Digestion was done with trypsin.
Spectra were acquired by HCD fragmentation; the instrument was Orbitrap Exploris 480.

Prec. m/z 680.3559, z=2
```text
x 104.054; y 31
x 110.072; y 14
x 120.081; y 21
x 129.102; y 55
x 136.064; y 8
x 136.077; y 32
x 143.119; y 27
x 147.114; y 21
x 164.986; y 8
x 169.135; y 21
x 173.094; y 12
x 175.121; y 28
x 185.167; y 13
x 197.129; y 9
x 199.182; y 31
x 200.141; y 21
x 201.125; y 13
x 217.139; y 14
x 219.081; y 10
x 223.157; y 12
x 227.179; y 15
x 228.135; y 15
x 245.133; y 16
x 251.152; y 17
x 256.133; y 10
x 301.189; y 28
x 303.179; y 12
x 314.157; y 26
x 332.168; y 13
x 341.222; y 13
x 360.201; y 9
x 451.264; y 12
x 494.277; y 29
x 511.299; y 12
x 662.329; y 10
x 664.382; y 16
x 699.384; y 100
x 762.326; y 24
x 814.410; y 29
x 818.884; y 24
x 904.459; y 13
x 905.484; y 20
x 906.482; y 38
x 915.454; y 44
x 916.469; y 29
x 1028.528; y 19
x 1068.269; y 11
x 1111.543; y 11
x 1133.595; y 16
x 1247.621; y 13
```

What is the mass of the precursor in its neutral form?
Neutral mass: 1358.697 Da; formula: (m/z − 1.00728) × 2.

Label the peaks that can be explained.
y1 (175.121), y3 (303.179), y7 (699.384), y8 (814.410), y9 (915.454), b2 (201.125), b3 (332.168), b3-H2O (314.157), imm(M) (104.054)

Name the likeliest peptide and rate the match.
ISMLTDPALDAGR
Confidence: 0.99

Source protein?
glutamate synthase (NADPH) (C3Y92_19825, A0A4P6HRP5, Solidesulfovibrio carbinolicus), residues 141 to 153.

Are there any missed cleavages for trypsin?
No missed sites.

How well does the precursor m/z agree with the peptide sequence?
m/z (calc) = 680.3505; error = +8.0 ppm.

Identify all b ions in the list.
b2 and b3.